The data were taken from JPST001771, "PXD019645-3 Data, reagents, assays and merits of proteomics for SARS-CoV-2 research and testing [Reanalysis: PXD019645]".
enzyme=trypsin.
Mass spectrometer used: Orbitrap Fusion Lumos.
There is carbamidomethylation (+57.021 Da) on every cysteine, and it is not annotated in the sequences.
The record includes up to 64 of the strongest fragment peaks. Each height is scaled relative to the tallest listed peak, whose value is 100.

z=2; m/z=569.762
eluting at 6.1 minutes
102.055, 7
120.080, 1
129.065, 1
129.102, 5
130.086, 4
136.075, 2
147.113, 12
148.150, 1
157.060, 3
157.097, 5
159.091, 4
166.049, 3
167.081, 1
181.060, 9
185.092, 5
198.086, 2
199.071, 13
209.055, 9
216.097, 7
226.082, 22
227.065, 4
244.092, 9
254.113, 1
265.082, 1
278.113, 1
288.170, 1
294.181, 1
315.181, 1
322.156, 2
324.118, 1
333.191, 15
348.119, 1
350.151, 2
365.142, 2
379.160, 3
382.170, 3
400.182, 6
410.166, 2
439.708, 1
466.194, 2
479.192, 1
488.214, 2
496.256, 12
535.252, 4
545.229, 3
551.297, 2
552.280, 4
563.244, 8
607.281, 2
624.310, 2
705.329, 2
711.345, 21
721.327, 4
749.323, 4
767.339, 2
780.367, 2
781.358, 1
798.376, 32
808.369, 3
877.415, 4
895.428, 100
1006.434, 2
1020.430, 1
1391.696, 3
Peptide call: ENPSSQYWK
Confidence: 99%
Modified residues: none
Calculated monoisotopic mass: 1137.5091 Da
Intensity explained: 78%
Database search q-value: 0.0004
Order not shown by the fragments: E1-N2
Explained peaks: 102.06 [a1] | 129.10 [y1-H2O] | 130.09 [y1-NH3] | 136.08 [Y immonium] | 147.11 [y1] | 157.10 [internal PS-CO] | 159.09 [W immonium] | 167.08 [internal PS-H2O] | 185.09 [internal PS] | 216.10 [a2] | 226.08 [b2-H2O] | 227.07 [b2-NH3] | 244.09 [b2] | 315.18 [y2-H2O] | 322.16 [internal YW-CO] | 324.12 [b3-NH3] | 333.19 [y2] | 350.15 [internal YW] | 379.16 [internal SQY] | 400.18 [internal PSSQ] | 410.17 [b4-H2O] | 439.71 [y7-NH3++] | 466.19 [internal SSQY] | 496.26 [y3] | 563.24 [internal PSSQY] | 607.28 [y4-NH3] | 624.31 [y4] | 711.35 [y5] | 749.32 [internal PSSQYW] | 780.37 [y6-H2O] | 798.38 [y6] | 877.42 [y7-H2O] | 895.43 [y7]